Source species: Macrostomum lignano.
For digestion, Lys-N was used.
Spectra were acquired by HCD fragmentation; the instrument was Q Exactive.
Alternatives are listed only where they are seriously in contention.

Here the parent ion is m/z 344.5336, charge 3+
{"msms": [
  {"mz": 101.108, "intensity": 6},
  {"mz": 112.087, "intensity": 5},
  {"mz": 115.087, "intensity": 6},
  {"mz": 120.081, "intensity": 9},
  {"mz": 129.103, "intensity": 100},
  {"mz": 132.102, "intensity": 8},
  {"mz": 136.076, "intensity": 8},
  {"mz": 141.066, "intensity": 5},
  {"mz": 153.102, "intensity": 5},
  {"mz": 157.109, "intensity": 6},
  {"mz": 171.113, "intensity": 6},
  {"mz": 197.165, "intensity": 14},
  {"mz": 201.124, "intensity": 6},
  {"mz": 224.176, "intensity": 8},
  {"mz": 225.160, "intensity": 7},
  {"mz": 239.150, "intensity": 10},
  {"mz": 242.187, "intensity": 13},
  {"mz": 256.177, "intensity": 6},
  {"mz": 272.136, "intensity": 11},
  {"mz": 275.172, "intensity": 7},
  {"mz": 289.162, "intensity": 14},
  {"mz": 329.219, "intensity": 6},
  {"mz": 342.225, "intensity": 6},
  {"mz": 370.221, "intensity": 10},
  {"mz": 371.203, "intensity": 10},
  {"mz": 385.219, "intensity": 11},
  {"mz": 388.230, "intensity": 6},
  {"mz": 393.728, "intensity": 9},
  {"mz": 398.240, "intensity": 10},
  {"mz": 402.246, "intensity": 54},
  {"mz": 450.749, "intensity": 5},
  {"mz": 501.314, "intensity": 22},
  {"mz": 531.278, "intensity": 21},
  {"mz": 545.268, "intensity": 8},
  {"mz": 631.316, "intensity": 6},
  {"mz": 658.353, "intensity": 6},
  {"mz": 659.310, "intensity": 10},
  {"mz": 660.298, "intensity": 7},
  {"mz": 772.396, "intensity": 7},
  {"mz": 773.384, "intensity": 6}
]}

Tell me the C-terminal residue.
L/I = leucine or isoleucine.

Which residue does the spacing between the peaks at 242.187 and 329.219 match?
The spacing comes out at 87.032. That corresponds to serine (S), residue mass 87.032.

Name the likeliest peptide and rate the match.
KLSSDVRNL, probability 0.99

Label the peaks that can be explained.
a1 at 101.11, Imm-R-NH3 at 112.09, y1 at 132.10, b2-H2O at 224.18, b2-NH3 at 225.16, b2 at 242.19, b3 at 329.22, VRN internal at 370.22, DVR internal at 371.20, y3-NH3 at 385.22, b7^2 at 393.73, b4-H2O at 398.24, y3 at 402.25, b8^2 at 450.75, y4 at 501.31, b5 at 531.28, y7-H2O at 772.40, y7-NH3 at 773.38

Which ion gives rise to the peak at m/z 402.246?
m/z 402.246 = y3; the last 3 residues (RNL), charge 1+.

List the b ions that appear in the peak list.
b2, b3, b5, b7 and b8.